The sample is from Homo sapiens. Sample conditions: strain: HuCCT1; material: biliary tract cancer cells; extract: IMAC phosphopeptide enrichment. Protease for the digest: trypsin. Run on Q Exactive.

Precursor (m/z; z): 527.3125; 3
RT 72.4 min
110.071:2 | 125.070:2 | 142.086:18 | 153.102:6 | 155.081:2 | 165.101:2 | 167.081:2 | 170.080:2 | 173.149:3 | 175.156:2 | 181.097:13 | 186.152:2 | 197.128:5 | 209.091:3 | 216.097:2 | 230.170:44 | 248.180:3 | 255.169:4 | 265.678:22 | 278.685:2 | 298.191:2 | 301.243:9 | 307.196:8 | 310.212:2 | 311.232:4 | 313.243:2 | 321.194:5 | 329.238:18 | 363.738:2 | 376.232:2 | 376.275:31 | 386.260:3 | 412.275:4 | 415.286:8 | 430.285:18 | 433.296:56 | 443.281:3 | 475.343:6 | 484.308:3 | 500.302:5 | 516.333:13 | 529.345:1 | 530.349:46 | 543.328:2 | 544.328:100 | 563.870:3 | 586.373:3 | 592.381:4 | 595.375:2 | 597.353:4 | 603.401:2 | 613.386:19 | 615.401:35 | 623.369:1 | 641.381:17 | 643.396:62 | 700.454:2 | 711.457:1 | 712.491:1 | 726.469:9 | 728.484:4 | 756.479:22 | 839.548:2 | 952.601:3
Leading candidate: (+229.16)-VTNVLIT(+79.97)PGK(+229.16), 99%
Modified residues: a TMT 6/10/11-plex tag on the N-terminus, phosphorylation on T7 and a TMT 6/10/11-plex tag on K10 | Mass error: +0.3 ppm | Bonds covered: 8 of 9 | Measured neutral mass: 1578.916 Da | Order taken from the database: I6-T7
Assigned peaks:
110.071:2 [?] | 125.070:2 [?] | 142.086:18 [?] | 153.102:6 [?] | 155.081:2 [internal PG] | 165.101:2 [?] | 167.081:2 [?] | 170.080:2 [?] | 173.149:3 [?] | 175.156:2 [?] | 181.097:13 [?] | 186.152:2 [?] | 197.128:5 [?] | 209.091:3 [?] | 216.097:2 [internal TN] | 230.170:44 [whole tag] | 248.180:3 [?] | 255.169:4 [?] | 265.678:22 [y3++] | 278.685:2 [?] | 298.191:2 [?] | 301.243:9 [a1+] | 307.196:8 [y4-H3PO4++] | 310.212:2 [?] | 311.232:4 [?] | 313.243:2 [?] | 321.194:5 [?] | 329.238:18 [b1+] | 363.738:2 [y5-H3PO4++] | 376.232:2 [?] | 376.275:31 [y1+] | 386.260:3 [?] | 412.275:4 [b2-H2O+] | 415.286:8 [y2-H2O+] | 430.285:18 [b2+] | 433.296:56 [y2+] | 443.281:3 [?] | 475.343:6 [?] | 484.308:3 [?] | 500.302:5 [?] | 516.333:13 [a3+] | 529.345:1 [?] | 530.349:46 [y3+] | 543.328:2 [?] | 544.328:100 [b3+] | 563.870:3 [?] | 586.373:3 [?] | 592.381:4 [?] | 595.375:2 [?] | 597.353:4 [?] | 603.401:2 [?] | 613.386:19 [y4-H3PO4+] | 615.401:35 [a4+] | 623.369:1 [?] | 641.381:17 [?] | 643.396:62 [b4+] | 700.454:2 [?] | 711.457:1 [?] | 712.491:1 [?] | 726.469:9 [y5-H3PO4+] | 728.484:4 [a5+] | 756.479:22 [b5+] | 839.548:2 [y6-H3PO4+] | 952.601:3 [b7-H3PO4+]